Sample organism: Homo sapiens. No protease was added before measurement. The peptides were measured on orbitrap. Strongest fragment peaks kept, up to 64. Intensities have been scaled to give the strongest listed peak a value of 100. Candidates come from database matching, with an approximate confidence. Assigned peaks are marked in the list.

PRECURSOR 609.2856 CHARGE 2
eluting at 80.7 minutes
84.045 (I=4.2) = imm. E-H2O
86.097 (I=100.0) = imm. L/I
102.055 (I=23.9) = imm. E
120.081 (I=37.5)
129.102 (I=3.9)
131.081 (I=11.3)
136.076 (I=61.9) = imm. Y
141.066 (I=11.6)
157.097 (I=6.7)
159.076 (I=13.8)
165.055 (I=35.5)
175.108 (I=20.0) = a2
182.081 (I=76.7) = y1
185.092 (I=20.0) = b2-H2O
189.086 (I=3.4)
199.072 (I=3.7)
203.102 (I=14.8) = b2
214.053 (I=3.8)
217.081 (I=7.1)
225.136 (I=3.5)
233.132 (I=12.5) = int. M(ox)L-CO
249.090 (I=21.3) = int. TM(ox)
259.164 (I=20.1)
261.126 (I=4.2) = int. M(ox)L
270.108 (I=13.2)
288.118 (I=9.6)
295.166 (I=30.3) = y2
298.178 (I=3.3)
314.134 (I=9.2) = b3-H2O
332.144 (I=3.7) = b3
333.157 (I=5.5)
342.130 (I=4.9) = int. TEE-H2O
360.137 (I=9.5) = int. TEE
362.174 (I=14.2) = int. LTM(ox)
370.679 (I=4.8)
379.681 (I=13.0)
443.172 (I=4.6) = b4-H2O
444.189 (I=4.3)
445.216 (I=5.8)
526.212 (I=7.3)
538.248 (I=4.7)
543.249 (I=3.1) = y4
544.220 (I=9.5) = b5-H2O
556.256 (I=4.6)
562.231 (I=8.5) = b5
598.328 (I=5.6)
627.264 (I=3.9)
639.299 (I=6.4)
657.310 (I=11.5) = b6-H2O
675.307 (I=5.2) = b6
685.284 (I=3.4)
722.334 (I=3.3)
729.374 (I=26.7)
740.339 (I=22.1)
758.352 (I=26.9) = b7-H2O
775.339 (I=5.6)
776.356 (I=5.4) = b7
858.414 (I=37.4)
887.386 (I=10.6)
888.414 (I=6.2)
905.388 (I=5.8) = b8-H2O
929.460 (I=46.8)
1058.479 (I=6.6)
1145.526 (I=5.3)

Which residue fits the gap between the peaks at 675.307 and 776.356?
Taking the difference yields 101.049, in agreement with threonine (T), residue mass 101.048.

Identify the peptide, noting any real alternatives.
TTEETLTM(ox)LY, 99%
Further peaks fit a co-eluting peptide: ASEAEMRLFY (2+), giving 159.076 b2, 288.118 b3, 598.328 y4, 729.374 y5, 775.339 b7, 858.414 y6, 1145.526 y9